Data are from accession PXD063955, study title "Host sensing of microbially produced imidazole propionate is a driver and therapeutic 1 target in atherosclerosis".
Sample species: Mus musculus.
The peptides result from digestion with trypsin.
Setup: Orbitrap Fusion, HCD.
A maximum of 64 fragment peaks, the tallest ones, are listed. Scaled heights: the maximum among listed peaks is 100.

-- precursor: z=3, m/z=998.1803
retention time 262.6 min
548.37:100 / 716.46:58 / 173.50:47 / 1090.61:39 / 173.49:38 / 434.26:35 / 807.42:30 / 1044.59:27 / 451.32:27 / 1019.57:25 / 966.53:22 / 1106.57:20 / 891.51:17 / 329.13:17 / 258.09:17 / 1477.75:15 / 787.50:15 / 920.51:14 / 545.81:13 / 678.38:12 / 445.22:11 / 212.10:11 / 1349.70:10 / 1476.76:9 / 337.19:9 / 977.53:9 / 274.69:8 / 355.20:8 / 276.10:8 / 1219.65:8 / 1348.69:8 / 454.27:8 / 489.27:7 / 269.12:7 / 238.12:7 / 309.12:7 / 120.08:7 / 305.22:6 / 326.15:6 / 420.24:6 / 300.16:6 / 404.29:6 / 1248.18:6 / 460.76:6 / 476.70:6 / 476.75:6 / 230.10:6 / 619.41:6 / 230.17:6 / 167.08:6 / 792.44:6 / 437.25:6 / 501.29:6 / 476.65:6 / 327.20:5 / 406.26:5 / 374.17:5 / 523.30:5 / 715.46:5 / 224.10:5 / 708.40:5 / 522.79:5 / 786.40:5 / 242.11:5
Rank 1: [TMTpro]-EPFELGELEQPNGGFPC[Carbamidomethyl]APAPK[TMTpro] (prob. 99%)
Molecular formula: C123[13C]14H208N28[15N]4O40S
Theoretical neutral mass: 2991.5297 Da
Error: -3.6 ppm
Matched intensity: 59%
Protein: Endophilin-A2 (Sh3gl1, Q62419)
Neutral mass: 2991.519 Da
Stretches of unproven order: P2-F3, P11-F15, P16-C17
Peaks accounted for: immonium F (120.08) | internal PN (212.10) | internal PC[Carbamidomethyl]-CO (230.10) | internal PC[Carbamidomethyl] (258.09) | internal PNG (269.12) | y2 2+ (274.69) | internal ELG (300.16) | tag ion (305.22) | internal PNGG (326.15) | internal PC[Carbamidomethyl]A (329.13) | internal APAP (337.19) | internal PFE (374.17) | a1 (406.26) | b1 (434.26) | y1 (451.32) | y7 2+ (522.79) | y7 2+ iso1 (523.30) | y2 (548.37) | y3 (619.41) | b3 (678.38) | y4 (716.46) | y5 (787.50) | b4 (807.42) | b5 (920.51) | b6 (977.53) | y7 (1044.59) | b7 (1106.57) | b8 (1219.65) | b9 (1348.69) | b9 iso1 (1349.70) | b10 (1476.76) | b10 iso1 (1477.75)